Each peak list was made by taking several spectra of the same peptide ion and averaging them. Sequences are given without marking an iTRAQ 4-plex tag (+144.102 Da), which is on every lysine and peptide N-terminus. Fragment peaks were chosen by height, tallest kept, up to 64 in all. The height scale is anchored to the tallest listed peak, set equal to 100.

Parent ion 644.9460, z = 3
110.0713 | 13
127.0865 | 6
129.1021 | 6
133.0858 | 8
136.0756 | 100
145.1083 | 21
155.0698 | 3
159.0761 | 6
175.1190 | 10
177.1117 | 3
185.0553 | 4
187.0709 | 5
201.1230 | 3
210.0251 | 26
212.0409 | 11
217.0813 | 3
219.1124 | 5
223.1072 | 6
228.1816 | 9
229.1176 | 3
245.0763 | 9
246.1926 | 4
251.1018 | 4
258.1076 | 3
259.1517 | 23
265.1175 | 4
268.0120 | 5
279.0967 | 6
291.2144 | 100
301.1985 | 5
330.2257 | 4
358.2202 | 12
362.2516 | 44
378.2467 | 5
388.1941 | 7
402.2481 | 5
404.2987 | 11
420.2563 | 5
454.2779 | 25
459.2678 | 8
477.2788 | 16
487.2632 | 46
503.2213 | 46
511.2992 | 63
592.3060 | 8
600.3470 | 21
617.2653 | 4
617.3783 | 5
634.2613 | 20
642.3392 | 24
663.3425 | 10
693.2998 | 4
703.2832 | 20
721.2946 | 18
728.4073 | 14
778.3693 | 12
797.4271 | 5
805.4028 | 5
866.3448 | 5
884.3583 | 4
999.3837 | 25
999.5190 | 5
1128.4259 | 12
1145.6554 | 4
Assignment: NEDMSYDEYMGYK - secure
Chemical formula: C78[13C]6H121N17[15N]2O29S2 | Cleavages seen: 12 of 12 | Order not shown by the fragments: none
Ion assignments:
* 136.0756 = imm Y
* 145.1083 = whole tag
* 217.0813 = internal-ED-CO
* 223.1072 = internal-SY-CO
* 245.0763 = internal-ED
* 251.1018 = internal-SY
* 259.1517 = b1+
* 279.0967 = internal-YD
* 291.2144 = y1+
* 388.1941 = b2+
* 454.2779 = y2+
* 503.2213 = b3+
* 511.2992 = y3+
* 634.2613 = b4+
* 642.3392 = y4+
* 693.2998 = a5+
* 703.2832 = b5-H2O+
* 721.2946 = b5+
* 805.4028 = y5+
* 866.3448 = b6-H2O+
* 884.3583 = b6+
* 999.3837 = b7+
* 1128.4259 = b8+

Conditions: The origin of the sample is Plasmodium falciparum. The spectra were recorded with HCD fragmentation.